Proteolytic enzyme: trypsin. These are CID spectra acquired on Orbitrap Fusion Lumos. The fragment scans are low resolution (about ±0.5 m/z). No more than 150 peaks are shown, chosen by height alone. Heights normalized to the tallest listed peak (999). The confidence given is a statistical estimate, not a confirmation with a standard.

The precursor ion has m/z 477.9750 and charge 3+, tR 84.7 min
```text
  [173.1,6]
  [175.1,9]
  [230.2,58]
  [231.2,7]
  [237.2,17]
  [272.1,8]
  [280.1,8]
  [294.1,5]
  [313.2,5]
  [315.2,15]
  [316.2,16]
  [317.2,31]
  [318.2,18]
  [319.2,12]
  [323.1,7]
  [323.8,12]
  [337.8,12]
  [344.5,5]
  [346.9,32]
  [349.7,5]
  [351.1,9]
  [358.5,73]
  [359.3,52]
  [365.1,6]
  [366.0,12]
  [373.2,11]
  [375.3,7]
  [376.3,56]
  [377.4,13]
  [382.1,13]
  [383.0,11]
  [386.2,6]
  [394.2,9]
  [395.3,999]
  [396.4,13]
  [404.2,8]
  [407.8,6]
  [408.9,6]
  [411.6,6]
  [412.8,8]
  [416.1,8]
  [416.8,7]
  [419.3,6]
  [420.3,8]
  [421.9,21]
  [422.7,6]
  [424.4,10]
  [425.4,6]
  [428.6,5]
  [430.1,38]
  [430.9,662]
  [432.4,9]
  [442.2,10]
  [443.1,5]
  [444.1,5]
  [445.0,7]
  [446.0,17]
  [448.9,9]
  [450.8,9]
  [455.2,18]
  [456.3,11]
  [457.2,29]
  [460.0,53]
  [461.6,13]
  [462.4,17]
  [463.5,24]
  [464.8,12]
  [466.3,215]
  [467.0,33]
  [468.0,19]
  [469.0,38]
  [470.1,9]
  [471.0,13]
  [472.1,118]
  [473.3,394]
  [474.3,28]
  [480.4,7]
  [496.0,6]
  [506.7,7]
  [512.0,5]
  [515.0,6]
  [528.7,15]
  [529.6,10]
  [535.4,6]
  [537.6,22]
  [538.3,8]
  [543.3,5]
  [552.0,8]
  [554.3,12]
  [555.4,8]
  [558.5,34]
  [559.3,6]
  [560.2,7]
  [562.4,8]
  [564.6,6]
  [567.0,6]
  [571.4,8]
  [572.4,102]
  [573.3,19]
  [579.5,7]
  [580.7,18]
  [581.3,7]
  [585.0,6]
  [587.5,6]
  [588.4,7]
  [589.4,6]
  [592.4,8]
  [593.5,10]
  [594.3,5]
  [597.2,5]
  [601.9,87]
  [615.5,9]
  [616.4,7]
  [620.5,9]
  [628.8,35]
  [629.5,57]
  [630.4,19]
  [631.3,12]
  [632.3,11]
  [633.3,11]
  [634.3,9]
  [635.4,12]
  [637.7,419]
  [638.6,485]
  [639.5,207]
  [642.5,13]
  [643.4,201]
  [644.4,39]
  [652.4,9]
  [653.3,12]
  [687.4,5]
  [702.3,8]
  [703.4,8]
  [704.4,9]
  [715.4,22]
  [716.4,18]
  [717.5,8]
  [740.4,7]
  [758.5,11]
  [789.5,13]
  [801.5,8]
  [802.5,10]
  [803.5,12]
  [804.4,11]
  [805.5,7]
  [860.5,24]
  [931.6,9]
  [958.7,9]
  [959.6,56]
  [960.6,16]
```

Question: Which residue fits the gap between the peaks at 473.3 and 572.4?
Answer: The interval measures 99.1 and matches valine (V), residue mass 99.1.

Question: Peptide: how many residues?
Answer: Number of residues: 7.

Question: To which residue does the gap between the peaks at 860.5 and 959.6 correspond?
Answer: The spacing of 99.1 matches valine (V), whose residue mass is 99.1.

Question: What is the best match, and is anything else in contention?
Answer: [+229.1629]-SK[+229.1629]DAVPK[+229.1629]
Match probability: 0.99

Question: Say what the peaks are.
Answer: 395.3 b3^2+, 430.9 b4^2+, 473.3 y2, 643.4 y4, 572.4 y3, 376.3 y1, 959.6 b5, 644.4 y4 isotope, 558.5 y6^2+, 317.2 b1, 474.3 y2 isotope, 860.5 b4, 421.9 b4-H2O^2+, 573.3 y3 isotope, 960.6 b5 isotope, 377.4 y1 isotope

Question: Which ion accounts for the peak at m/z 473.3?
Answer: m/z 473.3, ion y2, the last 2 residues (PK), charge 1+.